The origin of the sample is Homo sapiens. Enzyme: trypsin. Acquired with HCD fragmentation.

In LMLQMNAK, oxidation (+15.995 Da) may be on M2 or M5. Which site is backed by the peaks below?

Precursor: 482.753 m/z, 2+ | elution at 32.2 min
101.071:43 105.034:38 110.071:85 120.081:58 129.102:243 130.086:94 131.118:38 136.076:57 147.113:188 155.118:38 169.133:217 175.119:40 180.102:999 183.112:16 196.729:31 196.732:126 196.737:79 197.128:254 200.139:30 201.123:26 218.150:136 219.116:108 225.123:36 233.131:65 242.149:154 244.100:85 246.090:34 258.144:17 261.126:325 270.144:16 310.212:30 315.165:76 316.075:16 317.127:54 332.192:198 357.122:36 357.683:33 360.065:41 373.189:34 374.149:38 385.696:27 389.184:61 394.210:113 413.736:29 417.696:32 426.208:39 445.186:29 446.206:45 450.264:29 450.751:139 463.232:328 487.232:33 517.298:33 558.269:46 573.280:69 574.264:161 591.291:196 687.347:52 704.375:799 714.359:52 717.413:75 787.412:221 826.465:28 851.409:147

LM(+15.99)LQMNAK, modified at M2. Agreement with b2 at 261.126, y4 at 463.232 and y6 at 704.375 is found for M2 but not for M5.

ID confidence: high
Interpreted peaks:
101.071,Q immonium
129.102,y1-H2O
130.086,y1-NH3
147.113,y1
197.128,b2-CH4SO
200.139,y2-H2O
201.123,y2-NH3
218.150,y2
233.131,a2
242.149,int(LQ)
246.090,int(MN)
261.126,b2
310.212,b3-CH4SO
315.165,y3-NH3
317.127,int(MNA)
332.192,y3
373.189,int(LQM)
374.149,int(QMN)
389.184,int(M(+15.99)LQ)
394.210,y7-CH4SO 2+
417.696,y7-NH3 2+
426.208,y7 2+
445.186,int(QMNA)
446.206,y4-NH3
450.751,prec-CH4SO 2+
463.232,y4
487.232,int(LQMN)
574.264,y5-NH3
591.291,y5
687.347,y6-NH3
704.375,y6
787.412,y7-CH4SO
851.409,y7